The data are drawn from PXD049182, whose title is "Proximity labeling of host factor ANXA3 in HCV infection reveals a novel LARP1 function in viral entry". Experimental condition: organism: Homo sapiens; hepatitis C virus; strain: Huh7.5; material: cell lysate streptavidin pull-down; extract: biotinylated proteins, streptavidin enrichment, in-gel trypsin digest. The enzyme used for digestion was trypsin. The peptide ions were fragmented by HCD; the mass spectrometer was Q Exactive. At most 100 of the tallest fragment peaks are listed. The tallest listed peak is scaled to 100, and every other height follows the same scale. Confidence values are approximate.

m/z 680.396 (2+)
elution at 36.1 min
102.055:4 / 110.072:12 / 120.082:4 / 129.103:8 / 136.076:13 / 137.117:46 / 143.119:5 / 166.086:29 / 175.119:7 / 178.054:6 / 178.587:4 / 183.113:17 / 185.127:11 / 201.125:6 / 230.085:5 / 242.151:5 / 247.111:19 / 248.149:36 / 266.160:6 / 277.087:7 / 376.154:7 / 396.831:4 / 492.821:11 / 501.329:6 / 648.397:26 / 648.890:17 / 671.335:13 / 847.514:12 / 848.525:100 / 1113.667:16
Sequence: VM[Oxidation]EK[Label:13C(6)15N(2)]PSPLLVGR[Label:13C(6)15N(4)], strong, 85%; else anything else, very weak, 15%
Modified residues: oxidation on M2, a heavy SILAC label on K4 and a heavy SILAC label on R12
Monoisotopic mass: 1358.7711 Da
Explained intensity: 47%
Precursor neutral mass: 1358.777 Da
Order not fixed by the main ion series: V1-M2, P5-V10
Fragment ions:
848.53,y8
648.40,prec-64^2
247.11,b2
183.11,b2-64
1113.67,y10
185.13,y1
492.82,y9^2
376.15,b3
242.15,y2
102.06,immonium E